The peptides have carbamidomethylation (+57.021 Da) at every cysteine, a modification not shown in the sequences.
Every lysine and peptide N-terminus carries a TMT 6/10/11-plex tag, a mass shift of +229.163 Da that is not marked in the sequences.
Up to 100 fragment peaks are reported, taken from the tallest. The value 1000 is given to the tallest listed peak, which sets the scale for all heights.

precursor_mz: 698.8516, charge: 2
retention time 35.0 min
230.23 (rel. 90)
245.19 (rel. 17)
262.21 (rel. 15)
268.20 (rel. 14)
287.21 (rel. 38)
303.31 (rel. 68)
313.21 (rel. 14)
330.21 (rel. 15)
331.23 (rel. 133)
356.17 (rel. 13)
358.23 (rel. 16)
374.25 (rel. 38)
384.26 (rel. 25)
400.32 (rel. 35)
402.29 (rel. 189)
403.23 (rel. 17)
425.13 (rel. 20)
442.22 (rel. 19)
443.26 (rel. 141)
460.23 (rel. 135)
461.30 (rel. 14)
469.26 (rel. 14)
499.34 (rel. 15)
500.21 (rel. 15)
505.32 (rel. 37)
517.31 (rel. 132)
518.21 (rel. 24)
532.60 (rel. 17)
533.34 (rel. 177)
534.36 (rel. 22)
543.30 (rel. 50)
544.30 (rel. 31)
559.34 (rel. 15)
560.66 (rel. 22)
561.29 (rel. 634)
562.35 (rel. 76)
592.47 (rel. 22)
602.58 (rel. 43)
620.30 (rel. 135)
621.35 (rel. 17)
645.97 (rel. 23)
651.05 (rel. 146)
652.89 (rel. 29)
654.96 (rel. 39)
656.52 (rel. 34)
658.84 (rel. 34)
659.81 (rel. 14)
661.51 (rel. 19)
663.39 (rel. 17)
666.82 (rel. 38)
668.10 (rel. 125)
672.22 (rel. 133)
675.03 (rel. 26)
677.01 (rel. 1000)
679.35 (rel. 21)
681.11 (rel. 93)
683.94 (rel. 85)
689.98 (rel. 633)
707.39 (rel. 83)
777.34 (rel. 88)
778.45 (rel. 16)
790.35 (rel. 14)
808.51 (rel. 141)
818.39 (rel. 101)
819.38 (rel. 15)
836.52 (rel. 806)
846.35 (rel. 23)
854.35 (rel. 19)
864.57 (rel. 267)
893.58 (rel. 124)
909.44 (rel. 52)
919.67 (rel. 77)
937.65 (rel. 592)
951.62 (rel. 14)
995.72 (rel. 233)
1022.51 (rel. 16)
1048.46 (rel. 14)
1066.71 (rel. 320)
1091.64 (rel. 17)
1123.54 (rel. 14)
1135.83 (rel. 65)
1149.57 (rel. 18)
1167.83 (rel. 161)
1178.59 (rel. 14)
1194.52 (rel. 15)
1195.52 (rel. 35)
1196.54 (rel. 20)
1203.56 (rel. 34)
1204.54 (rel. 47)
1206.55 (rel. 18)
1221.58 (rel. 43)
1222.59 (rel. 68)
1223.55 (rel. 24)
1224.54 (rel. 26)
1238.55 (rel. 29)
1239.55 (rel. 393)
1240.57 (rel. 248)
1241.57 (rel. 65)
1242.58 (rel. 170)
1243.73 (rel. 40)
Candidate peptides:
  TAMSSETPTSR 0.99
Chemical formula: C53[13C]4H98N15[15N]O22S; Error: +1.4 ppm; Share of listed intensity explained: 56%; Cleavages seen: 8 of 10; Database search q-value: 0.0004; Precursor neutral mass: 1395.689 Da; Order not shown by the fragments: P8-S10
Peak labels: 303.31 (a1+), 331.23 (b1+), 374.25 (a2+), 384.26 (b2-H2O+), 402.29 (b2+), 403.23 (b2+ iso1), 443.26 (y4-NH3+), 460.23 (y4+), 461.30 (y4+ iso1), 505.32 (a3+), 533.34 (b3+), 534.36 (b3+ iso1), 543.30 (y5-H2O+), 561.29 (y5+), 562.35 (y5+ iso1), 592.47 (a4+), 620.30 (b4+), 621.35 (b4+ iso1), 689.98 (prec-H2O++), 707.39 (b5+), 777.34 (y7+), 778.45 (y7+ iso1), 808.51 (a6+), 818.39 (b6-H2O+), 819.38 (b6-H2O+ iso1), 836.52 (b6+), 846.35 (y8-H2O+), 864.57 (y8+), 937.65 (b7+), 995.72 (y9+), 1066.71 (y10+), 1204.54 (b10-H2O+), 1222.59 (b10+), 1223.55 (b10+ iso1)

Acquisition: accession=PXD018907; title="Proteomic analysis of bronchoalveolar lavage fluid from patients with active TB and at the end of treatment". The biological material was derived from Homo sapiens. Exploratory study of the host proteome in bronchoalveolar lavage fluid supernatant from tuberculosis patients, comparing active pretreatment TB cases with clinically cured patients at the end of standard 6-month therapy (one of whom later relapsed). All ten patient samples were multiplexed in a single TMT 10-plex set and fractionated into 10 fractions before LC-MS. Conditions of this sample: material: bronchoalveolar lavage fluid supernatant; mixed groups: active TB pretreatment and end of treatment in one TMT set; extract: albumin and IgG depleted, C18 StageTip fractionated peptides; fraction: fraction 2. Enzyme used for proteolysis: trypsin. Instrument: Orbitrap Fusion Lumos; fragmentation: CID. Fragment masses are of low resolution, good to about 0.5 m/z.